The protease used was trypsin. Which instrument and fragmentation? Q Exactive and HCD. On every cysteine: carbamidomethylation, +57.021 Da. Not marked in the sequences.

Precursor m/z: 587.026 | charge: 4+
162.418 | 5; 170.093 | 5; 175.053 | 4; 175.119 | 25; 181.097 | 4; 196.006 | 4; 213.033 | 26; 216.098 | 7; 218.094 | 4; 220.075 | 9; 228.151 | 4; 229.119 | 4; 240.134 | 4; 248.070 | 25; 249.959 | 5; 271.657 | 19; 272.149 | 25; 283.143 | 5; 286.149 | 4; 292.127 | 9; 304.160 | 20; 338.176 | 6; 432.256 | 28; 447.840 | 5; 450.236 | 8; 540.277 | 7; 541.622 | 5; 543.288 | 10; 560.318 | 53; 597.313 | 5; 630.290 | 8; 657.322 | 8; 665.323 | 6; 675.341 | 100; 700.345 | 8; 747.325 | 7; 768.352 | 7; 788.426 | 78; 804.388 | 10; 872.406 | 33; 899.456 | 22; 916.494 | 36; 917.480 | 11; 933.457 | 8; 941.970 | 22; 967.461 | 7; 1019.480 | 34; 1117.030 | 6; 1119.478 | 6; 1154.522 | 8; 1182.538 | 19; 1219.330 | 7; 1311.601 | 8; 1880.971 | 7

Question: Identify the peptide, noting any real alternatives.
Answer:
#1 SCSQEERLEFYQLDQKER | confident, 99%

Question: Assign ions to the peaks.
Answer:
y1+: 175.119
int. SQ: 216.098
a2+: 220.075
int. LD: 229.119
b2+: 248.070
y4-H2O++: 271.657
y4-NH3++: 272.149
y2-H2O+: 286.149
int. YQ: 292.127
y2+: 304.160
y5++: 338.176
y3+: 432.256
y7-NH3++: 450.236
y8++: 540.277
y4-NH3+: 543.288
y4+: 560.318
y5+: 675.341
y6+: 788.426
y7-NH3+: 899.456
y7+: 916.494
y14-NH3++: 933.457
y14++: 941.970
b9+: 1119.478

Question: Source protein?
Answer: Phosphomannomutase (pmm2, B5DFW8), residues 137 to 154.

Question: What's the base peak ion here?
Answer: The identity of the m/z 675.341 peak is y5+: the last 5 residues (DQKER), charge 1+.